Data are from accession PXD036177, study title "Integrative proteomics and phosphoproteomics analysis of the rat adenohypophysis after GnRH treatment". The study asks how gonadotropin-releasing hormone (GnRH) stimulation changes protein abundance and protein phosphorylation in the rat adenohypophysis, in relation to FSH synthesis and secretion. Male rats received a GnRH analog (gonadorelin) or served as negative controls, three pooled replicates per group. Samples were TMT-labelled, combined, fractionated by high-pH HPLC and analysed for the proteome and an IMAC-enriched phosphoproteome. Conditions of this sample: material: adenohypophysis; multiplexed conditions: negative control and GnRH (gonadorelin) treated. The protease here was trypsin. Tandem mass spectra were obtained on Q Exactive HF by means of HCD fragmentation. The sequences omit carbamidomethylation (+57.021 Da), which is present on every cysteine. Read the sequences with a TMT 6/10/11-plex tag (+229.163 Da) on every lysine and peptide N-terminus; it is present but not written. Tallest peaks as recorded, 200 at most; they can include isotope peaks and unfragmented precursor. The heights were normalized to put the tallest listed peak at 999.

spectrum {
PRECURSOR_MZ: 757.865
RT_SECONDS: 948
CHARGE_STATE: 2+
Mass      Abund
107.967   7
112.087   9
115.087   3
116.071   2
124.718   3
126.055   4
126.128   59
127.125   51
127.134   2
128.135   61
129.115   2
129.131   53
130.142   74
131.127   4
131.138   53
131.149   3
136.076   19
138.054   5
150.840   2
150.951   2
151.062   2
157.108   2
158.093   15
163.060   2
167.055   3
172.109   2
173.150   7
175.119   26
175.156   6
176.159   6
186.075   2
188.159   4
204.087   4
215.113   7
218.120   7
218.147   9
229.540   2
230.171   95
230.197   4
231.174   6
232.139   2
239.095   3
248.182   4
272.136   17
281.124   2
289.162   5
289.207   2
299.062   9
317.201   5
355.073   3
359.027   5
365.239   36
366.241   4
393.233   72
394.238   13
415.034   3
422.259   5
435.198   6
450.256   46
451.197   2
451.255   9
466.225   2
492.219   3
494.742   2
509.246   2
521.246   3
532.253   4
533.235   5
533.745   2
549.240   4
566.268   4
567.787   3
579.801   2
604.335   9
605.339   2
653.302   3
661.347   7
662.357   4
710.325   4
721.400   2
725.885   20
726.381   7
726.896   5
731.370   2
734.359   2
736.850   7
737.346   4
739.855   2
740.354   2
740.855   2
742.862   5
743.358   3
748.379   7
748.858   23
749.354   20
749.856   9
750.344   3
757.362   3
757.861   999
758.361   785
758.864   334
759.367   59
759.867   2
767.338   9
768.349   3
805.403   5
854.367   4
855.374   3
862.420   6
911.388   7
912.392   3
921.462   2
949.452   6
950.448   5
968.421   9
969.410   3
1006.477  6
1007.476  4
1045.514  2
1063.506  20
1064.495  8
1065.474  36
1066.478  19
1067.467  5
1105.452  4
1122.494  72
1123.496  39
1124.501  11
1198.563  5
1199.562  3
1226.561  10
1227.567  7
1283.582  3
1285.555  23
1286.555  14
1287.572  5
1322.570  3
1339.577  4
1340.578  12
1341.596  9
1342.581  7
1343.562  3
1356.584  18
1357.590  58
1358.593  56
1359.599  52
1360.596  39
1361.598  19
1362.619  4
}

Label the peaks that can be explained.
- 112.087: Imm-R-NH3
- 126.128: reporter
- 127.125: reporter
- 127.134: reporter
- 128.135: reporter
- 129.115: Imm-R
- 129.131: reporter
- 130.142: reporter
- 131.138: reporter
- 131.149: reporter
- 136.076: Imm-Y
- 157.108: y1-H2O+
- 158.093: y1-NH3+
- 175.119: y1+
- 215.113: y2-NH3+
- 230.171: tag ion
- 231.174: tag ion iso1
- 232.139: y2+
- 272.136: y3-NH3+
- 289.162: y3+
- 365.239: a1+
- 366.241: a1+ iso1
- 393.233: b1+
- 394.238: b1+ iso1
- 422.259: a2+
- 435.198: y4-NH3+
- 450.256: b2+
- 451.255: b2+ iso1
- 492.219: y5-NH3+
- 509.246: y5+
- 533.235: y13++
- 549.240: y6-NH3+
- 566.268: y6+
- 604.335: b4+
- 605.339: b4+ iso1
- 653.302: y7+
- 661.347: b5+
- 710.325: y8+
- 748.379: b6+
- 748.858: parent-H2O++
- 749.354: parent-H2O++ iso1
- 749.856: parent-H2O++ iso2
- 757.861: parent++
- 758.361: parent++ iso1
- 758.864: parent++ iso2
- 759.367: parent++ iso3
- 767.338: y9+
- 768.349: y9+ iso1
- 805.403: b7+
- 854.367: y10+
- 855.374: y10+ iso1
- 862.420: b8+
- 911.388: y11+
- 912.392: y11+ iso1
- 921.462: a9+
- 949.452: b9+
- 950.448: b9+ iso1
- 968.421: y12+
- 1006.477: b10+
- 1007.476: b10+ iso1
- 1063.506: b11+
- 1065.474: y13+
- 1066.478: y13+ iso1
- 1105.452: y14-NH3+
- 1122.494: y14+
- 1123.496: y14+ iso1
- 1124.501: y14+ iso2
- 1198.563: a12+
- 1199.562: a12+ iso1
- 1226.561: b12+
- 1227.567: b12+ iso1
- 1283.582: b13+
- 1322.570: b14-H2O+
- 1340.578: b14+

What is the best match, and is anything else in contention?
YGPGGSGGSGGYGGR, 0.99

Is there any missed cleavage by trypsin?
The peptide contains none.

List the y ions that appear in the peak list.
y1, y2, y3, y5, y6, y7, y8, y9, y10, y11, y12, y13 and y14.